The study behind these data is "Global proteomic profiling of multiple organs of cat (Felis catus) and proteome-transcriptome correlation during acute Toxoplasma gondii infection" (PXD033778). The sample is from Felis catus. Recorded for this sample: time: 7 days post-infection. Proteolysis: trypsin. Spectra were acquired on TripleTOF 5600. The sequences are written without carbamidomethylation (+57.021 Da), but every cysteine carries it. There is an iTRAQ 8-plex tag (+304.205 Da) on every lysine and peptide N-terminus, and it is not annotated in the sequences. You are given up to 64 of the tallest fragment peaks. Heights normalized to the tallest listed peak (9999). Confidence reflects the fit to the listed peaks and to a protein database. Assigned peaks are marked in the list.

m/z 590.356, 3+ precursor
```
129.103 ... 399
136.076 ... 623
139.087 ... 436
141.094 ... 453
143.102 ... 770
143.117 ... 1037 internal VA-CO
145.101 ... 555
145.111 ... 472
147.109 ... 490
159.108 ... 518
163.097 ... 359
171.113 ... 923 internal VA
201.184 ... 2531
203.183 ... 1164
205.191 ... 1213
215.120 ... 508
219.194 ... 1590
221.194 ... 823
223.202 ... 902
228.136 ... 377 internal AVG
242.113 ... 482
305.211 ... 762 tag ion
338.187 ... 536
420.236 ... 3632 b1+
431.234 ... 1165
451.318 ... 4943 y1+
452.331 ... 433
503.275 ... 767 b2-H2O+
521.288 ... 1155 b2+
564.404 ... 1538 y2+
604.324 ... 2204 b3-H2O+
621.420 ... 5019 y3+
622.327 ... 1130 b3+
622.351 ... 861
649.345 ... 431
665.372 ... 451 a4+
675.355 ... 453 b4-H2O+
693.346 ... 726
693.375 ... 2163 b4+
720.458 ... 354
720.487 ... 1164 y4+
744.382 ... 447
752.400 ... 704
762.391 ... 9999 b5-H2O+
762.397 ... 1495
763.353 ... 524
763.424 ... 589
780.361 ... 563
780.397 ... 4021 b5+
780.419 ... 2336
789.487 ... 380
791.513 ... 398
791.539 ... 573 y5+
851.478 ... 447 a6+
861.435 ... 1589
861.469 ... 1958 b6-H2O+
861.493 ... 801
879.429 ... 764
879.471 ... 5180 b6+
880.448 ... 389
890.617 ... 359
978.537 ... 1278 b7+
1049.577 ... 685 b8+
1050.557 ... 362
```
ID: DTTASVVAVGLK (confidence 99%)
Theoretical neutral mass: 1768.0556 Da
Matched intensity: 63%
Bond coverage: 11 of 11
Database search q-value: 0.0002
Precursor neutral mass: 1768.046 Da
Stretches of unproven order: none